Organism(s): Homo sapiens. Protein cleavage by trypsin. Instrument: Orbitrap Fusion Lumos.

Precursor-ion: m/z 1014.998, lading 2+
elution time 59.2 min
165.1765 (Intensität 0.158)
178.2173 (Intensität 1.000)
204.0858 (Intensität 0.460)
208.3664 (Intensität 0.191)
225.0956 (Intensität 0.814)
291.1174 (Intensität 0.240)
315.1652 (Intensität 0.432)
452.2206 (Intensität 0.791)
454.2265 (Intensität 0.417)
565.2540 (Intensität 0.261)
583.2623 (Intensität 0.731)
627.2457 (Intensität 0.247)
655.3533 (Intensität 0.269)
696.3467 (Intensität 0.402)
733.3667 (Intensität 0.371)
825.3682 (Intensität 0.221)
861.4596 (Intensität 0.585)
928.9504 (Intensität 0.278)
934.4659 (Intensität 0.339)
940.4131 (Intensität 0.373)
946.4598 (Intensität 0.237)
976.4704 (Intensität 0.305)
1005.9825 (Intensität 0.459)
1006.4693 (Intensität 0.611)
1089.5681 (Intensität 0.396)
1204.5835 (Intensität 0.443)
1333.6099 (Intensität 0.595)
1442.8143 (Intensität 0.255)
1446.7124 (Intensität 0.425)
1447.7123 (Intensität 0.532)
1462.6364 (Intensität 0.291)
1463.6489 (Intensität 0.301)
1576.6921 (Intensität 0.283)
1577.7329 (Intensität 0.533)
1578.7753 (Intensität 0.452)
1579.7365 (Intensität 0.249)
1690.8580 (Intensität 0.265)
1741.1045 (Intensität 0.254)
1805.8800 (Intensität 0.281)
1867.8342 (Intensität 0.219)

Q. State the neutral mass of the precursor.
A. Evaluating 2 × (m/z − 1.00728) gives 2027.981 Da.

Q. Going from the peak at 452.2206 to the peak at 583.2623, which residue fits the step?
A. Taking the difference yields 131.0417, in agreement with methionine (M), residue mass 131.0405.

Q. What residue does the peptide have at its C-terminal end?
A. K = lysine.

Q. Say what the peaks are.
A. y6 733.3667 | y7 861.4596 | y8 976.4704 | y9 1089.5681 | y10 1204.5835 | y12 1446.7124 | y13 1577.7329 | y14 1690.8580 | y16++ 946.4598 | b2 225.0956 | b4 452.2206 | b5 583.2623 | b6 696.3467 | b8 940.4131 | b5-H2O 565.2540 | parent-H2O++ 1005.9825 | parent-NH3++ 1006.4693 | int(SNL) 315.1652 | y12 isotope 1447.7123

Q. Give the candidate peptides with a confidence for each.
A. HSNLMLEDLDKSQEEIK
Match probability: 99%

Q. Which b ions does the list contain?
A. b2, b4, b5, b6 and b8.

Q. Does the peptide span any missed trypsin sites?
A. Yes, 1; the enzyme did not cut after K11.